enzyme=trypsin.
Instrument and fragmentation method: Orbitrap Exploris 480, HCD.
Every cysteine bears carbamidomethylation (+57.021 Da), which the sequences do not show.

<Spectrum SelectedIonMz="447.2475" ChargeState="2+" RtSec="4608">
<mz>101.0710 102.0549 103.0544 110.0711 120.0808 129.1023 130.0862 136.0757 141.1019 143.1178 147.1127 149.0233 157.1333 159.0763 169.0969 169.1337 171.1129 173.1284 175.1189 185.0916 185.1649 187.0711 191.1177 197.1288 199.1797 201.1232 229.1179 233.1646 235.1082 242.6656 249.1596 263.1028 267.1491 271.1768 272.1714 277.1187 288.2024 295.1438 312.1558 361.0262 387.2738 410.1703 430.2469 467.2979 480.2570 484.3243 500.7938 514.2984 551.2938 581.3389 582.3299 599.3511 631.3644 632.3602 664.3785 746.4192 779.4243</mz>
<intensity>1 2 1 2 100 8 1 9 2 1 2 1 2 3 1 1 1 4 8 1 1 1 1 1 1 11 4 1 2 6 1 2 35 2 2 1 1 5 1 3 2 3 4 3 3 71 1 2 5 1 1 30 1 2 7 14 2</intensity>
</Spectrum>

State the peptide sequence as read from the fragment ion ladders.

The precursor sits at m/z 447.2475 with charge 2+, so the neutral mass is 892.480 Da.

y ladder, starting at 19.018 for water plus a proton, read from the C-terminus:
y1 175.1189: +156.1011 = R
y2 288.2024: +113.0835 = L/I
y3 387.2738: +99.0714 = V
y4 484.3243: +97.0505 = P
y5 599.3511: +115.0268 = D
y6 746.4192: +147.0681 = F
Interval from the last y ion to the full peptide (MH+): 147.07 = F

Here is the b series, read from the N-terminus and starting from a proton (1.007):
b2 295.1438: +294.1365 = possibly F + F
b3 410.1703: +115.0265 = D

With a calculated mass of 892.481 Da, FFDPVLR is the matched peptide. Caveat: nothing in these steps tells L from I.

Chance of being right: 0.99
Fragment annotation:
mz,ion
120.0808,immonium F
169.1337,int(PV-CO)
175.1189,y1
197.1288,int(PV)
235.1082,int(FD-CO)
242.6656,y4++
263.1028,int(FD)
267.1491,a2
271.1768,y2-NH3
288.2024,y2
295.1438,b2
312.1558,int(DPV)
387.2738,y3
410.1703,b3
467.2979,y4-NH3
484.3243,y4
581.3389,y5-H2O
582.3299,y5-NH3
599.3511,y5
746.4192,y6